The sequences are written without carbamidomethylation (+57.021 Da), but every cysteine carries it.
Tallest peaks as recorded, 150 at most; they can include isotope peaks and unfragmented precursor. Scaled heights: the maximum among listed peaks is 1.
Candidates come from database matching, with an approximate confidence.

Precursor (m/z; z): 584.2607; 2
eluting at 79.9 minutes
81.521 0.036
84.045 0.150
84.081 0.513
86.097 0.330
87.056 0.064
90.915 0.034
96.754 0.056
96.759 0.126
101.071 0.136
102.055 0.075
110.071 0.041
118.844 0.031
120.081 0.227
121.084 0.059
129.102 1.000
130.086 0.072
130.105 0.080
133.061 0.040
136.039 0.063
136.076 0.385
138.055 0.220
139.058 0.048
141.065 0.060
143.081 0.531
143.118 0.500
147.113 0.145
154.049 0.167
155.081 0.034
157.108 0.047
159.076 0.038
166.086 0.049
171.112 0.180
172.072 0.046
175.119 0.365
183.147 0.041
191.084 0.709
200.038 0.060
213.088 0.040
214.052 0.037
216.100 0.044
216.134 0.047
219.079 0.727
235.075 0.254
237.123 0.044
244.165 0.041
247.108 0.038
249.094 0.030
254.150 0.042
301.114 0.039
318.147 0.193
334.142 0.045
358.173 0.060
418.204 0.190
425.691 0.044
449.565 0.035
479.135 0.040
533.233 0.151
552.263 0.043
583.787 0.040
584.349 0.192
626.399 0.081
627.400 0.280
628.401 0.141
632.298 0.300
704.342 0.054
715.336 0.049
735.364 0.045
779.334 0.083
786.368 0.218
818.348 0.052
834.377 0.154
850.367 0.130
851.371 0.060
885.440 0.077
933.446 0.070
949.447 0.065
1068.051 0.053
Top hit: SMVAM[+15.9949]VDQDR (prob. 99%)
Mods: oxidation on M5
Chemical formula: C45H78N14O18S2
Calculated monoisotopic mass: 1166.5060 Da
Mass error: +0.7 ppm
Cleavages seen: 7 of 9
Protein match: Calpain-3 (TRIADDRAFT_63582, B3RJS5)
Position in protein: 561-570
Precursor neutral mass: 1166.507 Da
Residues the ladder does not order: S1-M2, Q8-D9
Assigned peaks:
* 175.12 = y1
* 418.20 = y3
* 533.23 = y4
* 632.30 = y5
* 779.33 = y6
* 850.37 = y7
* 425.69 = y7²⁺
* 949.45 = y8
* 219.08 = b2
* 318.15 = b3
* 157.11 = y1-H2O
* 715.34 = y6-CH4SO
* 786.37 = y7-CH4SO
* 885.44 = y8-CH4SO
* 191.08 = a2
* 552.26 = precursor-CH4SO²⁺
* 84.05 = Q-NH3 immonium
* 101.07 = Q immonium
* 851.37 = y7 13C

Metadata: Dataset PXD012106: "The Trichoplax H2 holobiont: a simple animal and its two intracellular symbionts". The origin of the sample is Trichoplax sp. H2. Sample details: material: whole animals. The digest was prepared with trypsin. Instrument = Q Exactive; fragmentation = HCD.